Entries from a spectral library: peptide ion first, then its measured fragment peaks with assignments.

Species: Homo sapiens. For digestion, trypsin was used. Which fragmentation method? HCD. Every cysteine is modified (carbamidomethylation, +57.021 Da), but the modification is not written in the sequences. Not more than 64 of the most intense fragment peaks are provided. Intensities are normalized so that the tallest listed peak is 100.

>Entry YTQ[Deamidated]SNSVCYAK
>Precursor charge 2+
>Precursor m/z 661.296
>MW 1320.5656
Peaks
102.056[4]
110.073[2]
119.050[6]
129.103[13] <y(1)-18>
130.087[7] <y(1)-17>
133.044[4] <C(cam) immonium>
136.077[100] <Y immonium>
140.071[2]
147.114[14] <y(1)>
168.066[2]
171.078[2]
174.091[2]
175.088[5]
175.120[2]
179.050[5]
185.093[2]
192.103[64]
199.073[3] <int Q[Deamidated]S-18>
200.141[2] <y(2)-18>
202.086[8]
203.104[11] <int TQ[Deamidated]-28>
213.088[5] <int TQ[Deamidated]-18>
217.084[2] <int Q[Deamidated]S>
218.151[14] <y(2)>
219.114[3]
230.083[12]
231.101[9] <int TQ[Deamidated]>
237.125[64] <a(2)>
247.109[38] <b(2)-18>
260.108[2] <int VC>
265.120[25] <b(2)>
266.082[2]
271.105[2]
296.108[4] <int CY-28>
300.121[2] <int TQ[Deamidated]S-18>
313.116[3]
318.130[2] <int TQ[Deamidated]S>
324.102[4] <int CY>
347.140[2] <int SVC>
370.175[2]
376.153[9] <b(3)-18>
381.216[16] <y(3)>
382.138[3]
395.139[6] <int CYA>
400.147[3]
413.150[2]
454.195[2]
481.205[4]
499.215[3]
541.247[33] <y(4)>
570.755[2] <y(10)-18(2+)>
640.317[11] <y(5)>
727.350[15] <y(6)>
824.368[3] <y(7)-17>
841.391[14] <y(7)>
910.405[2]
911.389[3]
928.424[30] <y(8)>
1022.423[2]
1039.454[6] <y(9)-18>
1057.468[29] <y(9)>
1141.493[2] <y(10)-17>
1158.515[10] <y(10)>
1168.517[2]
How sure: 0.99